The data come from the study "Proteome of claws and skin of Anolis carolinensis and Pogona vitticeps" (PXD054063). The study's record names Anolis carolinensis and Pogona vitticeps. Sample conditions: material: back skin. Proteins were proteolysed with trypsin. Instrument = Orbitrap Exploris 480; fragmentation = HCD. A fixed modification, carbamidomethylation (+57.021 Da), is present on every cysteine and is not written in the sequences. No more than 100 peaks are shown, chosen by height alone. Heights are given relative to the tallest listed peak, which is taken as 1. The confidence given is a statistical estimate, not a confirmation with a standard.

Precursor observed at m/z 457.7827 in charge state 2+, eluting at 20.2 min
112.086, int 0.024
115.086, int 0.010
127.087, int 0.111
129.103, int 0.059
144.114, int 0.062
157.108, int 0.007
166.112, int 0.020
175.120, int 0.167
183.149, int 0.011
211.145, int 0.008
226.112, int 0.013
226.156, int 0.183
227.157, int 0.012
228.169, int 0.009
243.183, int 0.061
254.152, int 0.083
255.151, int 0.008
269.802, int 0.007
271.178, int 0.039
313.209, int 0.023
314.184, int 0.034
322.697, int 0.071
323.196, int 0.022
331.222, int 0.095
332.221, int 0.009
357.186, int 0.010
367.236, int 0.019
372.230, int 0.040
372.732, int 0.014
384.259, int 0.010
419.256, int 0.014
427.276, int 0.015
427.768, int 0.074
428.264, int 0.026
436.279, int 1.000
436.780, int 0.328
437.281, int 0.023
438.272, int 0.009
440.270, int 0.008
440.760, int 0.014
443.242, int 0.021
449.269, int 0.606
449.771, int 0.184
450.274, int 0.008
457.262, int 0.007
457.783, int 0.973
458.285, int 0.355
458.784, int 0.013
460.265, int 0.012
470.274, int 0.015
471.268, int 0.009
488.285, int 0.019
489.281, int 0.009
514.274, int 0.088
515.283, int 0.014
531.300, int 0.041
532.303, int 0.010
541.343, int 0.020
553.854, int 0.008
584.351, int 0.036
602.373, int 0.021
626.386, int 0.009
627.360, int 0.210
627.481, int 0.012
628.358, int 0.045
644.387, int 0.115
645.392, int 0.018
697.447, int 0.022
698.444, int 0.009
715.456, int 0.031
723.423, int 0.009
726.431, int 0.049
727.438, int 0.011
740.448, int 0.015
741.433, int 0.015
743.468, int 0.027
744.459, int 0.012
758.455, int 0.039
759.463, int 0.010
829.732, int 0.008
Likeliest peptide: (+43.01)-KVLAERR
P(correct): 60%
Next best: K(+43.01)VLAERR, probability 30%
The fragments leave the site open.
Neutral mass: 913.551 Da
Peak assignments for the leading candidate: R-NH3 immonium at 112.086, a1 at 144.114, y1-H2O at 157.108, y1 at 175.120, a2 at 243.183, b2-NH3 at 254.152, b2 at 271.178, y2-H2O at 313.209, y5-NH3²⁺ at 314.184, y5²⁺ at 322.697, y5²⁺ isotope at 323.196, y2 at 331.222, b3-NH3 at 367.236, y6²⁺ at 372.230, y6²⁺ isotope at 372.732, b3 at 384.259, b4-NH3 at 438.272, y3-NH3 at 443.242, precursor-NH3²⁺ at 449.269, precursor-NH3²⁺ isotope at 449.771, precursor-NH3²⁺ 2nd isotope at 450.274, precursor²⁺ at 457.783, precursor²⁺ isotope at 458.285, precursor²⁺ 2nd isotope at 458.784, y3 at 460.265, int(LAER) at 470.274, y4-NH3 at 514.274, y4-NH3 isotope at 515.283, y4 at 531.300, y4 isotope at 532.303, y5-NH3 at 627.360, y5-NH3 isotope at 628.358, y5 at 644.387, y5 isotope at 645.392, b6-NH3 at 723.423, y6-NH3 at 726.431, y6-NH3 isotope at 727.438, b6 at 740.448